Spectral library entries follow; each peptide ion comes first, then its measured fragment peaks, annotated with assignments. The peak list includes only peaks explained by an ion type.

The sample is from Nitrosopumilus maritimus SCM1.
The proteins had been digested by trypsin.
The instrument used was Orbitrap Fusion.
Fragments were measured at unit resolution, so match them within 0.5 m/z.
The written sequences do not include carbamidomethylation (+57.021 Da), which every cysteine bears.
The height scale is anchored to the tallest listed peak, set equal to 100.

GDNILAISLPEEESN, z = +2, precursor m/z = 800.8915
133.0	17	y1
173.1	11	b2
220.2	12	y2
287.2	15	b3
372.2	14	a4
400.2	14	b4
485.3	36	a5
513.3	14	b5
556.4	14	a6
567.3	18	b6-NH3
584.3	17	b6
686.3	15	y6-H2O
687.3	16	y6-NH3
704.3	100	y6
705.4	37	y6 iso1
766.5	11	b8-H2O
817.4	12	y7
Est. probability: 0.99